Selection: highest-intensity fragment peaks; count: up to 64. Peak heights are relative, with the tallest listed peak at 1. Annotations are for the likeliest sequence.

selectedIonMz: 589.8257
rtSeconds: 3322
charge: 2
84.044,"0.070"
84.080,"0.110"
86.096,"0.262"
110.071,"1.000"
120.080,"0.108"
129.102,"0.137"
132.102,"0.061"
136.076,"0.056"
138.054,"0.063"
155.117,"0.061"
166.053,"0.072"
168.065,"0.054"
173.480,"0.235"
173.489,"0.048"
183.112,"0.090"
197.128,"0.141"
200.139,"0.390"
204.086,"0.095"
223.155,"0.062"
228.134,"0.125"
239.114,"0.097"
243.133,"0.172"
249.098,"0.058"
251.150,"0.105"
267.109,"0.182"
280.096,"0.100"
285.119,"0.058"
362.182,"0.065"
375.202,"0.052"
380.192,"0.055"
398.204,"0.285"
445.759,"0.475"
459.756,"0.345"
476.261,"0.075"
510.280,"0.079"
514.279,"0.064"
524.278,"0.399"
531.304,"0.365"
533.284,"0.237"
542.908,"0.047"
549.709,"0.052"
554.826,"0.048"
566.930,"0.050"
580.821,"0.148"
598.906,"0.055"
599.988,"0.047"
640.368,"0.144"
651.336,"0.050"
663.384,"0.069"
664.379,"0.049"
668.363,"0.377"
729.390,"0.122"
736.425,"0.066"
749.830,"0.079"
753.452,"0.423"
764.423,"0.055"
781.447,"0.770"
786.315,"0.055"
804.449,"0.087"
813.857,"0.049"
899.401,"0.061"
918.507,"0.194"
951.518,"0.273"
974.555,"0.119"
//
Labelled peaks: 84.044 = imm(E-H2O), 86.096 = imm(L/I), 110.071 = imm(H), 120.080 = imm(F), 132.102 = y1, 200.139 = a2, 223.155 = internal-HL-CO, 228.134 = b2, 239.114 = internal-HE-CO, 243.133 = y2-H2O, 249.098 = internal-HE-H2O, 251.150 = internal-HL, 267.109 = internal-HE, 375.202 = b3, 380.192 = y3-H2O, 398.204 = y3, 459.756 = b7^2, 476.261 = y7^2, 514.279 = b4-NH3, 524.278 = b8^2, 531.304 = b4, 580.821 = precursor-H2O^2, 640.368 = a5, 651.336 = b5-NH3, 668.363 = b5, 753.452 = a6, 764.423 = b6-NH3, 781.447 = b6, 804.449 = y6, 918.507 = b7, 951.518 = y7
Ranked matches:
  NLFRHLHEI	confident, 99%
Formula: C54H83N17O13 | Error: +1.0 ppm | Taxon: Homo sapiens | Observed mass: 1177.637 Da

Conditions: Sample species: Homo sapiens. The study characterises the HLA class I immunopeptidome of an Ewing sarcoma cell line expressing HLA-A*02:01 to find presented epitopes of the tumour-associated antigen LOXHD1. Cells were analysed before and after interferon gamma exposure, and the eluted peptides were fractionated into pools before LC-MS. Conditions of this sample: run type: fraction series; strain: SK-N-MC expressing HLA-A*02:01; material: cells; health: Ewing sarcoma; treatment: interferon gamma; dose: 100 IU/mL; time: 24 h; extract: HLA class I peptides (bb7.2 immunoprecipitation); fraction: 3. Was there a digestion step? No, the peptides were measured without protease treatment. Which instrument and fragmentation? Orbitrap Fusion and HCD.